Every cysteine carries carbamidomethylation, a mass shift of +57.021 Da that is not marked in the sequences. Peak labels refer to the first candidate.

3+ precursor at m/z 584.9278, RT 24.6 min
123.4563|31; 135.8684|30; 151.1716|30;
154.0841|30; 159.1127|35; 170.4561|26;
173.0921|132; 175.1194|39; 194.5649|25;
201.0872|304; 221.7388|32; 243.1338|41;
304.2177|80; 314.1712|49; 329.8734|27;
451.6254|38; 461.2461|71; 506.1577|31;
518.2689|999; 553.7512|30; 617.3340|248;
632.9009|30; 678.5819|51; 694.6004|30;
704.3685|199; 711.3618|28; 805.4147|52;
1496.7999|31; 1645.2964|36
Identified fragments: y1 at 175.1194 | y4 at 461.2461 | y5 at 518.2689 | y6 at 617.3340 | y7 at 704.3685 | y8 at 805.4147 | b2 at 201.0872 | b3 at 314.1712 | y11-H2O++ at 553.7512 | a2 at 173.0921 | internal EI at 243.1338
Match: AEIEGEM(+15.99)GDTSVGSQAR
Certainty: 99%
Next best: none found
Elemental formula: C68H113N21O31S; Calculated monoisotopic mass: 1751.7632 Da; Precursor error: -0.9 ppm; Bond coverage: 8 of 16; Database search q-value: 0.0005; Organism: Synechocystis sp.; Precursor neutral mass: 1751.762 Da

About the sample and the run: Biological source: Synechocystis sp. PCC 6803 substr. GT-I. Sample conditions: strain: PCC 6803 substrain GT-I; material: cells; medium: BG-11; setting: turbidostat photobioreactor, artificial day-night light regime, 7% CO2. Proteolysis was carried out with trypsin. The spectra come from Q Exactive HF, and fragmentation was by HCD.